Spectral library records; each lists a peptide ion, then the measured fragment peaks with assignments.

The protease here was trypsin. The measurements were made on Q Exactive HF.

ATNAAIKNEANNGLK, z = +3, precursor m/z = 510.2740
100.08 ... 27
101.07 ... 6
110.06 ... 9
127.09 ... 17
129.10 ... 100 "y1-H2O"
130.05 ... 7
130.09 ... 15 "y1-NH3"
136.08 ... 12
145.10 ... 37 "a2"
147.08 ... 6
147.11 ... 30 "y1"
155.08 ... 10 "b2-H2O"
157.13 ... 8
158.09 ... 11 "int(NA-CO)"
170.04 ... 6
173.09 ... 21 "b2"
174.06 ... 10
186.09 ... 24 "int(NA)"
187.07 ... 5
201.12 ... 6
204.10 ... 6
210.89 ... 10
216.10 ... 14 "int(TN)"
226.08 ... 7
229.13 ... 5
234.08 ... 6
242.19 ... 9 "y2-H2O"
251.10 ... 16
257.12 ... 24 "int(NAA)"
260.20 ... 15 "y2"
268.13 ... 7
269.12 ... 9 "b3-H2O"
287.13 ... 9 "b3"
315.20 ... 10
317.22 ... 7 "y3"
342.13 ... 7
353.12 ... 9
370.21 ... 5 "int(NAAI)"
423.22 ... 7
441.11 ... 6
458.14 ... 23
475.17 ... 16
476.16 ... 9
493.18 ... 5
494.26 ... 23 "y9^2"
545.30 ... 12 "y5"
550.80 ... 9 "y10^2"
564.29 ... 7
586.32 ... 9 "y11^2"
601.32 ... 13
616.34 ... 17 "y6"
621.84 ... 19 "y12^2"
634.32 ... 6
670.35 ... 9 "y13-NH3^2"
678.86 ... 14 "y13^2"
715.85 ... 8
729.38 ... 7 "y14^2"
745.38 ... 12 "y7"
842.40 ... 8 "y8-NH3"
859.42 ... 39 "y8"
946.54 ... 8
970.49 ... 6 "y9-NH3"
987.52 ... 29 "y9"
1100.59 ... 9 "y10"
How sure: 0.99

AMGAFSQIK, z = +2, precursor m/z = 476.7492
101.07 ... 8 "immonium Q"
104.05 ... 10 "immonium M"
110.07 ... 18
120.08 ... 21 "immonium F"
127.09 ... 100
129.10 ... 19 "y1-H2O"
130.09 ... 11 "y1-NH3"
136.08 ... 7
147.11 ... 16 "y1"
155.08 ... 3
157.13 ... 4
171.15 ... 3
173.13 ... 3
175.09 ... 56 "a2"
175.12 ... 11
185.13 ... 4
186.06 ... 3
189.07 ... 4
192.07 ... 3
200.14 ... 3
201.12 ... 4
203.08 ... 15 "b2"
210.02 ... 15
216.10 ... 7
218.15 ... 5
219.15 ... 3
223.15 ... 6
224.04 ... 4
228.13 ... 3
251.15 ... 7
255.14 ... 5
260.11 ... 13 "b3"
260.20 ... 9 "y2"
264.00 ... 6
266.00 ... 6
276.13 ... 7 "int(GAF)"
297.97 ... 3
345.15 ... 7 "int(FSQ-H2O)"
346.67 ... 3
347.17 ... 3
363.16 ... 12 "int(FSQ)"
366.00 ... 5
370.24 ... 3 "y3-H2O"
371.19 ... 3
371.24 ... 3
380.19 ... 3
386.95 ... 16
404.96 ... 9
457.99 ... 7
468.27 ... 3
472.29 ... 4
473.21 ... 5
491.22 ... 7
550.30 ... 4
604.32 ... 3
621.33 ... 10
622.35 ... 19 "y5"
672.41 ... 3
693.39 ... 8 "y6"
701.41 ... 3
705.36 ... 4
750.41 ... 56 "y7"
752.40 ... 5
905.43 ... 4
How sure: 0.99